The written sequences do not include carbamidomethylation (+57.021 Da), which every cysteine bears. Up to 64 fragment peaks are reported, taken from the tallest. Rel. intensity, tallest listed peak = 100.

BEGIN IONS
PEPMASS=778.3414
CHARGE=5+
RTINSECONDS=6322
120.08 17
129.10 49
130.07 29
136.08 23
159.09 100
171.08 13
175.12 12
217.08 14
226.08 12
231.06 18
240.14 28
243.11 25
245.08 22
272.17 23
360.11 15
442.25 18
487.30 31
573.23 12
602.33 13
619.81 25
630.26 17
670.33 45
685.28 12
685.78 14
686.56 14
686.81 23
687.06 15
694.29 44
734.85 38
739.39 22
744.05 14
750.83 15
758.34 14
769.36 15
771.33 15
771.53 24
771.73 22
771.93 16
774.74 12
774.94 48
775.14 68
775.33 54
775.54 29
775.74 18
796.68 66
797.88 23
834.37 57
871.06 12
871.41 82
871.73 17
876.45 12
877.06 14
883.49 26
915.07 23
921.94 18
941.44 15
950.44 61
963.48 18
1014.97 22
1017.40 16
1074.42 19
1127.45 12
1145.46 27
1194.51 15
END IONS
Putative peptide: EKVEDEDGDGANQLDDEEGTWSETFQSHHDSKPR (99%)
Modifications: none | Formula: C160H235N47O67 | Calculated mass: 3886.6426 Da | Error: +7.2 ppm | Intensity explained: 77% | Cleavages seen: 21 of 33 | Measured neutral mass: 3886.671 Da | Residues whose order the peaks leave open: E1-D9, D16-E17, W21-S22, F25-Q26, S31-K32
Peak assignments: 120.08 is F immonium | 159.09 is W immonium | 175.12 is y1 | 217.08 is SE internal | 231.06 is DD internal | 240.14 is b2-H2O | 243.11 is NQ internal | 245.08 is ED internal | 272.17 is y2 | 360.11 is DED internal | 487.30 is y4 | 573.23 is b11²⁺ | 602.33 is y5 | 619.81 is y10²⁺ | 630.26 is b12²⁺ | 670.33 is y11²⁺ | 685.28 is b13-H2O²⁺ | 685.78 is b13-NH3²⁺ | 694.29 is b13²⁺ | 734.85 is y12²⁺ | 739.39 is y6 | 750.83 is b14²⁺ | 758.34 is y19³⁺ | 769.36 is y13-H2O²⁺ | 774.74 is precursor-H2O⁵⁺ | 774.94 is precursor-NH3⁵⁺ | 775.14 is precursor-NH3⁵⁺ isotope | 775.33 is precursor-NH3⁵⁺ 2nd isotope | 775.54 is precursor-NH3⁵⁺ 3rd isotope | 796.68 is y20³⁺ | 834.37 is y21³⁺ | 871.41 is y14²⁺ | 876.45 is y7 | 877.06 is y22³⁺ | 915.07 is y23³⁺ | 921.94 is y15²⁺ | 941.44 is y16-H2O²⁺ | 950.44 is y16²⁺ | 963.48 is y8 | 1014.97 is y17²⁺ | 1017.40 is b9 | 1074.42 is b10 | 1127.45 is b11-H2O | 1145.46 is b11 | 1194.51 is y20²⁺

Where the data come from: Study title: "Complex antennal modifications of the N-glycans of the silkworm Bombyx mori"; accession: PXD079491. Derived from Bombyx mori. Recorded for this sample: extract: HILIC glycopeptide enrichment, trypsin in-solution digest. Digestion protease: trypsin. Instrument = Q Exactive HF; fragmentation = HCD.